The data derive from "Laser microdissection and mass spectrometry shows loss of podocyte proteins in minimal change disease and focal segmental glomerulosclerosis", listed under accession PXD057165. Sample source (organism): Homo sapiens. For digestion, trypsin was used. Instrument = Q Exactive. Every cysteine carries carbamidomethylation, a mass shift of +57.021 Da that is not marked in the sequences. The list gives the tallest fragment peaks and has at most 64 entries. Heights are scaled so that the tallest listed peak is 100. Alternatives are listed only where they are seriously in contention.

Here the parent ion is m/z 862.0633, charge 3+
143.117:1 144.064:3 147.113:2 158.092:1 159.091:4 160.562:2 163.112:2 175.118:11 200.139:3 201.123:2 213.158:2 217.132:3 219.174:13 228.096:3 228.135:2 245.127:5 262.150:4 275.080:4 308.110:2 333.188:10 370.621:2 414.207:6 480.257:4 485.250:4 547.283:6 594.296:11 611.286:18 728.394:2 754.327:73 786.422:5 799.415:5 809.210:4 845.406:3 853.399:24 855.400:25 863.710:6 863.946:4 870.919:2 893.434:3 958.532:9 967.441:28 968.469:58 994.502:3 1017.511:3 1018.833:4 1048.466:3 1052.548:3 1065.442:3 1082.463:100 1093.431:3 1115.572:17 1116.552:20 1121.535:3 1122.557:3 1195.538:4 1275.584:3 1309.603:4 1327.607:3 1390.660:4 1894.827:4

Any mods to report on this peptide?
Yes, report oxidation on M5 and deamidation on N13.

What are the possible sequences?
KFSTM[Oxidation]PFLFCNIN[Deamidated]NVCNFASR (confidence 95%)

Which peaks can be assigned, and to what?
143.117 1 unknown
144.064 3 unknown
147.113 2 unknown
158.092 1 y1-17
159.091 4 unknown
160.562 2 unknown
163.112 2 unknown
175.118 11 y1
200.139 3 internal NI-28
201.123 2 unknown
213.158 2 unknown
217.132 3 unknown
219.174 13 unknown
228.096 3 unknown
228.135 2 internal NI
245.127 5 y2-17
262.150 4 y2
275.080 4 internal CN
308.110 2 unknown
333.188 10 y3
370.621 2 unknown
414.207 6 unknown
480.257 4 y4
485.250 4 unknown
547.283 6 b5-64
594.296 11 y5
611.286 18 b5
728.394 2 unknown
754.327 73 y6
786.422 5 unknown
799.415 5 unknown
809.210 4 unknown
845.406 3 unknown
853.399 24 y7
855.400 25 b7
863.710 6 unknown
863.946 4 unknown
870.919 2 unknown
893.434 3 unknown
958.532 9 unknown
967.441 28 y8
968.469 58 unknown
994.502 3 unknown
1017.511 3 unknown
1018.833 4 unknown
1048.466 3 unknown
1052.548 3 unknown
1065.442 3 y9-17
1082.463 100 y9
1093.431 3 unknown
1115.572 17 b9
1116.552 20 unknown
1121.535 3 unknown
1122.557 3 unknown
1195.538 4 y10
1275.584 3 b10
1309.603 4 y11
1327.607 3 unknown
1390.660 4 unknown
1894.827 4 unknown

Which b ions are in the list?
b5, b7, b9 and b10.

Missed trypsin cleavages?
1 altogether: after K1.